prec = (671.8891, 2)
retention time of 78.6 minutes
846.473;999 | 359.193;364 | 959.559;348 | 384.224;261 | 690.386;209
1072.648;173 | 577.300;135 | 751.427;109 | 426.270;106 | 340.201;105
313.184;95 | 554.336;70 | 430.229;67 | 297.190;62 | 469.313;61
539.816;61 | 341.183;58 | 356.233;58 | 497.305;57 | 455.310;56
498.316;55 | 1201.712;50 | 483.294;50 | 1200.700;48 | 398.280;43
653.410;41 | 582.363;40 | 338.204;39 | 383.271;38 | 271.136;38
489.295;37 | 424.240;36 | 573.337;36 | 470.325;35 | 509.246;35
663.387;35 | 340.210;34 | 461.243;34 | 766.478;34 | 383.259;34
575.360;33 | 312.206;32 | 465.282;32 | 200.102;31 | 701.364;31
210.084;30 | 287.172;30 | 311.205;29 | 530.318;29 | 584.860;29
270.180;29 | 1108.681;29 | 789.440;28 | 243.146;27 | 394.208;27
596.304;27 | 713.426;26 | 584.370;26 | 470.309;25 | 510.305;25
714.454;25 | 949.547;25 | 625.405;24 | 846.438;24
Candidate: AAGALLGVLFAPDK (very high, 99%)
PTMs: none
Theoretical neutral mass: 1341.7656 Da
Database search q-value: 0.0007
Cleavage: one end was not made by the enzyme
Stretches of unproven order: P12-K14
Peaks accounted for: 359.193 y3 | 430.229 y4 | 577.300 y5 | 690.386 y6 | 789.440 y7 | 846.473 y8 | 959.559 y9 | 1072.648 y10 | 1200.700 y12 | 200.102 b3 | 271.136 b4 | 384.224 b5 | 497.305 b6 | 554.336 b7 | 653.410 b8 | 766.478 b9 | 341.183 y3-H2O | 243.146 a4 | 469.313 a6 | 625.405 a8 | 663.387 precursor-NH3^2 | 270.180 int(LGV) | 1201.712 y12 M+1

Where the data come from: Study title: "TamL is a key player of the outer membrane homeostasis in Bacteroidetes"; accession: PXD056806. The sample was obtained from Flavobacterium johnsoniae. Conditions of this sample: medium: CYE medium. Proteins were proteolysed with trypsin. Which instrument? timsTOF Pro.